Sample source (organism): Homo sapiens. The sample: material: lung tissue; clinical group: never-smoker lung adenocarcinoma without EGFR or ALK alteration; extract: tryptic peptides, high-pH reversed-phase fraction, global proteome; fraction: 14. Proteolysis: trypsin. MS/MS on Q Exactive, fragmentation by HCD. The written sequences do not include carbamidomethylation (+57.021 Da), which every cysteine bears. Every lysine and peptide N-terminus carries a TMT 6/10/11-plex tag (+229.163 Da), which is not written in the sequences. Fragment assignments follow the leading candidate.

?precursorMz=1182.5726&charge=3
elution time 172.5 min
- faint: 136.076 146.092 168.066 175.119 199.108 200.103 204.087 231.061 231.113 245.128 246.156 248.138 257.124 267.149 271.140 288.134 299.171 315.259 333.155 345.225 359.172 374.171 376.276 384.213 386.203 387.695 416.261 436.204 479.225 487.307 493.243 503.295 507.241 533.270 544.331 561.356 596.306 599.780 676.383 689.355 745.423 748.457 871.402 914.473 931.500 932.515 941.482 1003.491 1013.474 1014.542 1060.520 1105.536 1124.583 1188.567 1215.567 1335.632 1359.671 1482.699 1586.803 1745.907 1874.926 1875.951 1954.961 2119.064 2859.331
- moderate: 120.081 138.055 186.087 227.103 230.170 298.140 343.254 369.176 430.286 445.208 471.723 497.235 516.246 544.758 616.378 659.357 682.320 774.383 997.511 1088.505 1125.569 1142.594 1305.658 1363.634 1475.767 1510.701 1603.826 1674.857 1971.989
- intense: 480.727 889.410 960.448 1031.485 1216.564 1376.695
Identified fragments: 175.119 [y1 +R] | 246.156 [y2 +A] | 345.225 [y3 +V] | 416.261 [y4 +A] | 503.295 [y5 +S] | 616.378 [y6 +L] | 745.423 [y7 +E] | 931.500 [y8 +W] | 343.254 [b1 +L] | 430.286 [b2 +S] | 487.307 [b3 +G] | 544.331 [b4 +G] | 659.357 [b5 +D] | 774.383 [b6 +D] | 889.410 [b7 +D] | 960.448 [b8 +A] | 1031.485 [b9 +A] | 1088.505 [b10 +G] | 1216.564 [b11 +Q] | 1363.634 [b12 +F] | 1510.701 [b13 +F] | 914.473 [y8-NH3] | 1014.542 [y9-CH4SO] | 1060.520 [y9-H2O] | 1142.594 [y10-CH4SO] | 1305.658 [y11-CH4SO] | 1376.695 [y12-CH4SO] | 1475.767 [y13-CH4SO] | 1603.826 [y14-CH4SO] | 1674.857 [y15-CH4SO] | 1745.907 [y16-CH4SO] | 1971.989 [y18-CH4SO] | 2119.064 [y19-CH4SO] | 871.402 [b7-H2O] | 1013.474 [b9-H2O] | 315.259 [a1] | 1003.491 [a9] | 1188.567 [a11] | 1335.632 [a12] | 1482.699 [a13] | 186.087 [int. GQ] | 199.108 [int. PE-CO] | 200.103 [int. AQ] | 227.103 [int. PE] | 231.061 [int. DD] | 245.128 [int. FP] | 257.124 [int. AGQ] | 271.140 [int. AAQ] | 298.140 [int. PEA] | 299.171 [int. AQV] | 333.155 [int. GQF] | 369.176 [int. PEAA] | 374.171 [int. FPE] | 445.208 [int. FPEA] | 497.235 [int. PEAAQ] | 516.246 [int. WELS] | 596.306 [int. PEAAQV] | 120.081 [F immonium] | 136.076 [Y immonium] | 230.170 [whole tag]
Top candidate: LSGGDDDAAGQFFPEAAQVAYQM[Oxidation]WELSAVAR (probable)
PTMs: oxidation on M23 | Molecular formula: C154[13C]4H234N39[15N]O51S | Calculated monoisotopic mass: 3544.6772 Da | Precursor mass error: +5.3 ppm | Matched intensity: 78% | Cleavages seen: 21 of 30 | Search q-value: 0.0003 | Taxon: Homo sapiens | Stretches of unproven order: P14-M23